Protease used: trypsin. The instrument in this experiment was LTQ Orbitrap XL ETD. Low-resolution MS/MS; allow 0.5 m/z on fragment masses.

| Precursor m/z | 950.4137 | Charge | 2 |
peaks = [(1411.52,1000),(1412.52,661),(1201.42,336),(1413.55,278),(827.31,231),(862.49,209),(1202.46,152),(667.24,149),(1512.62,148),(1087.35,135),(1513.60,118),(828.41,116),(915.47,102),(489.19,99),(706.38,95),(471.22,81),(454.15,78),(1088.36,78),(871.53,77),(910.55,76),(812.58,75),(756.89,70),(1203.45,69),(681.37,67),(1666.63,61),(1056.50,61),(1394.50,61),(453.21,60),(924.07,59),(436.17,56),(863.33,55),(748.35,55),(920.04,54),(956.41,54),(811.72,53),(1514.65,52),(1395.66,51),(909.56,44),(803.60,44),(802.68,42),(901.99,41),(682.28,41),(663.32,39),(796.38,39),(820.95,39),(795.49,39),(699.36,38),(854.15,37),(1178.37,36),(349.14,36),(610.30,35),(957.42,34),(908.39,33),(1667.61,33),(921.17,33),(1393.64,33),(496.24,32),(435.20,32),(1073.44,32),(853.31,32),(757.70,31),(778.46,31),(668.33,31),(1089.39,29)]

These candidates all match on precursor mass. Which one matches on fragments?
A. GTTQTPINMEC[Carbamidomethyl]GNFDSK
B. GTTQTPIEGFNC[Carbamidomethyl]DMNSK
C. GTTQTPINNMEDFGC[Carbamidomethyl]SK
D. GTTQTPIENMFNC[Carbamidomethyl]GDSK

Pick A, GTTQTPINMEC[Carbamidomethyl]GNFDSK. Series b and y, matched ions: 18 for A, 11 for B, 11 for C and 14 for D.

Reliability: very high, 99%
Fragment ions: 349.14: y3; 496.24: y4; 610.30: y5; 667.24: y6; 827.31: y7; 956.41: y8; 1087.35: y9; 1201.42: y10; 1411.52: y12; 706.38: y12^2; 1512.62: y13; 756.89: y13^2; 820.95: y14^2; 871.53: y15^2; 489.19: b5; 699.36: b7; 1073.44: b10; 1666.63: b15; 1393.64: y12-18; 1394.50: y12-17; 862.49: y15-18^2; 471.22: b5-18; 681.37: b7-18; 795.49: b8-18; 796.38: b8-17; 1056.50: b10-17; 668.33: y6+i; 828.41: y7+i; 957.42: y8+i; 1088.36: y9+i; 1202.46: y10+i; 1395.66: y12-17+i; 1412.52: y12+i; 1513.60: y13+i; 1667.61: b15+i